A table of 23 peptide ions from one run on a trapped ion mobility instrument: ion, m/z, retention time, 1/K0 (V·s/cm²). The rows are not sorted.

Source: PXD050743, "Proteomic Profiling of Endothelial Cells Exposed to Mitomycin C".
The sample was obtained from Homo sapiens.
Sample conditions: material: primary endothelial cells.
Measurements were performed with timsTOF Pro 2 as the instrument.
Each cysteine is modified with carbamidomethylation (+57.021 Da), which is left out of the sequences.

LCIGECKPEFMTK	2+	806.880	28.0	1.075
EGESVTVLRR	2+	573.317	12.7	0.916
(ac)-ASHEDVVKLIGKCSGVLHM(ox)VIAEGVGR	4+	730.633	43.4	1.002
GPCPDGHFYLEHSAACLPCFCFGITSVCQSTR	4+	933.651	53.2	1.101
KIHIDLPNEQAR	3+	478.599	19.8	0.772
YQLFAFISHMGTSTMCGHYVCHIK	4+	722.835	51.8	0.959
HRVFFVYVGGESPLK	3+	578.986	37.4	0.873
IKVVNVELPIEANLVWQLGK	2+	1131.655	60.7	1.303
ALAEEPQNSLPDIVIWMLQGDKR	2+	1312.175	62.2	1.356
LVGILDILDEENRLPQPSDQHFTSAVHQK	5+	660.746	54.0	0.920
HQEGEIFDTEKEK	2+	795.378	11.1	1.083
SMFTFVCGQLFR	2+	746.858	58.4	1.030
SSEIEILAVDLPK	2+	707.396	52.5	1.056
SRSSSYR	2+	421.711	5.8	0.783
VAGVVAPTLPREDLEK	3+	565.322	30.6	0.902
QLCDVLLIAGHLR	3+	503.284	51.0	0.829
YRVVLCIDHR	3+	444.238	20.7	0.760
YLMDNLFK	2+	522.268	45.5	0.875
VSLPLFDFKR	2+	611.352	48.9	0.982
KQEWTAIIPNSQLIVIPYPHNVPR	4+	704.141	55.0	0.978
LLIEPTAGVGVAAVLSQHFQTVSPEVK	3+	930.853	59.5	1.212
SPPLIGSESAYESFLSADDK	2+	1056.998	50.4	1.239
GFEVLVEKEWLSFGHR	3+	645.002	55.0	0.895